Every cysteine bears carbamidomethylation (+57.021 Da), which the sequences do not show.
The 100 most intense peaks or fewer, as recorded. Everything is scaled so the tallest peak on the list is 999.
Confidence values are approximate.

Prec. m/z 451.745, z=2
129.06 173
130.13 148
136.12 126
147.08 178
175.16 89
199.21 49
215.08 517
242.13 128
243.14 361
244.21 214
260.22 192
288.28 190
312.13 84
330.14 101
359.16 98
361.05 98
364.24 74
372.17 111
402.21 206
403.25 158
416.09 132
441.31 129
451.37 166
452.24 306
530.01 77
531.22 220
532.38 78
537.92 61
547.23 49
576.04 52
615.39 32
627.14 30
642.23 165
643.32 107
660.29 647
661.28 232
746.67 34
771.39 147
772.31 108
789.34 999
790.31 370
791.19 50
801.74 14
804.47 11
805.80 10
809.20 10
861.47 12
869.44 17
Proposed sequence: IEEEAALK
Match probability: 99%
Modified residues: none | Calculated mass: 901.4757 Da | Matched intensity: 61% | Backbone bonds with an ion: 6 of 7 | Protein: Myosin-9a isoform X1 (myh9a, A0A8M2BD16) | Location: 1096-1103 | Taxon: Danio rerio | Order not shown by the fragments: none
Labelled peaks: 129.06 [y1-H2O] | 147.08 [y1] | 215.08 [a2] | 242.13 [y2-H2O] | 243.14 [b2] | 260.22 [y2] | 372.17 [b3] | 402.21 [y4] | 531.22 [y5] | 532.38 [y5 13C] | 615.39 [a6] | 660.29 [y6] | 661.28 [y6 13C] | 771.39 [y7-H2O] | 789.34 [y7] | 790.31 [y7 13C]

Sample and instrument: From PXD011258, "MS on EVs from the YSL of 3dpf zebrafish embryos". Species: Danio rerio. Conditions of this sample: material: extracellular vesicles. Digestion enzyme: trypsin. Measured on LTQ Orbitrap (HCD). Fragment masses are of low resolution, good to about 0.5 m/z.